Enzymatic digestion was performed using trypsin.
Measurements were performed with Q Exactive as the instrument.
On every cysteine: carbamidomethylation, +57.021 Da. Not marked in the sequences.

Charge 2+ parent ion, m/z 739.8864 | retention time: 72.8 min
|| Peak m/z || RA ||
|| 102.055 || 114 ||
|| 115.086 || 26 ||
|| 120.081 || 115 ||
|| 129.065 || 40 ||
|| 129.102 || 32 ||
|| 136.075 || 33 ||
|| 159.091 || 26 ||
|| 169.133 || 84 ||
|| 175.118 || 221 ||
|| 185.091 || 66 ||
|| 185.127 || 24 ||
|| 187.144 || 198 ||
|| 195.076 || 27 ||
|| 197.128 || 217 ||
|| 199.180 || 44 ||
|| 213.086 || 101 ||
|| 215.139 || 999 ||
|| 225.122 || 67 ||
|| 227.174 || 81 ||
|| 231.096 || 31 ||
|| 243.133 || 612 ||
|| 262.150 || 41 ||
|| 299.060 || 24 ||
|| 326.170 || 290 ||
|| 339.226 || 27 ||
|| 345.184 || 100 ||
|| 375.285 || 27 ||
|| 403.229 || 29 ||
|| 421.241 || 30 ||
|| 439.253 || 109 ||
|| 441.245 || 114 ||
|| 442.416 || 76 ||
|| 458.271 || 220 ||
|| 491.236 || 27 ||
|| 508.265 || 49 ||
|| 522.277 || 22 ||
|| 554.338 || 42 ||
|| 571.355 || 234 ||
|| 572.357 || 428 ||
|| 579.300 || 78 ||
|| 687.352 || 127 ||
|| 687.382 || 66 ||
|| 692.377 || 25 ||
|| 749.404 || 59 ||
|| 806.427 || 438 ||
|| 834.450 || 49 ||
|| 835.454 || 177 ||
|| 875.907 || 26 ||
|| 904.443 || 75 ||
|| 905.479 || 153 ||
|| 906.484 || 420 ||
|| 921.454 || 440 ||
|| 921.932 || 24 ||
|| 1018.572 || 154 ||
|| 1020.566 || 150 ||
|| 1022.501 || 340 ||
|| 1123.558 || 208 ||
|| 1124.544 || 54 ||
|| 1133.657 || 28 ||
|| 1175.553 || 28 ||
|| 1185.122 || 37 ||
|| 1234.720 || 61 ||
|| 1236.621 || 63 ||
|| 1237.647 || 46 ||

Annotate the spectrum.
175.118 [y1 +R] | 508.265 [y3 +WF] | 579.300 [y4 +A] | 749.404 [y6 +GL] | 806.427 [y7 +G] | 921.454 [y8 +N(deam)] | 1022.501 [y9 +T] | 1123.558 [y10 +T] | 1236.621 [y11 +L] | 243.133 [b2 +EI] | 491.236 [y3-NH3] | 225.122 [b2-H2O] | 439.253 [b4-H2O] | 102.055 [a1] | 215.139 [a2] | 185.127 [int. LA] | 199.180 [int. IL-CO] | 227.174 [int. IL] | 120.081 [imm F] | 159.091 [imm W]

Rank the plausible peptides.
EILTTN(deam)GGLAWFR, probability 99%